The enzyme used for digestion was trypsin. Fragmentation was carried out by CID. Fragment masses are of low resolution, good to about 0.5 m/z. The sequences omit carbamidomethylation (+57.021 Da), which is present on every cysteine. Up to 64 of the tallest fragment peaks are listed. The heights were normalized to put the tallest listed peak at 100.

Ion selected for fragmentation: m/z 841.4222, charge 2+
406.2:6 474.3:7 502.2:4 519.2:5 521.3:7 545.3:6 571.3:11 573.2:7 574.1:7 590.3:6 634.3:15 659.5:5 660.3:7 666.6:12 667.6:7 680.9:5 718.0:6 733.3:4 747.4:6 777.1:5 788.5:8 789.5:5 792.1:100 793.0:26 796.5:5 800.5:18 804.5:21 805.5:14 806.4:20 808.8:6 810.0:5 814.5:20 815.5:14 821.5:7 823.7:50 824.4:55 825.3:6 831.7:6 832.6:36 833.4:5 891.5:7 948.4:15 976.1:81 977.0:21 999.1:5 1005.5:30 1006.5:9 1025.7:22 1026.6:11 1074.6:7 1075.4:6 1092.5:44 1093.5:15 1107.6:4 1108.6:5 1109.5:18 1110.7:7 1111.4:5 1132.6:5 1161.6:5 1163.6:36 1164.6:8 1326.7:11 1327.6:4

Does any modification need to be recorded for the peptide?
No modifications to list.

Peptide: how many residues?
The peptide has 18 residues.

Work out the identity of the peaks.
406.2 [y4]; 521.3 [y5 +D]; 634.3 [y6 +L]; 747.4 [y7 +I]; 804.5 [y8 +G]; 891.5 [y9 +S]; 948.4 [y10 +G]; 1005.5 [y11 +G]; 1092.5 [y12 +S]; 1163.6 [y13 +A]; 1326.7 [y14 +Y]; 519.2 [b5]; 590.3 [b6 +A]; 1161.6 [b13]; 1074.6 [y12-H2O]; 502.2 [b5-NH3]; 660.3 [b7-NH3]; 832.6 [precursor-H2O^2+]; 805.5 [y8 13C]; 1006.5 [y11 13C]; 1093.5 [y12 13C]; 1164.6 [y13 13C]; 1327.6 [y14 13C]

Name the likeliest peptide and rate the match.
IGANYASGGSGILDTTGK [0.99]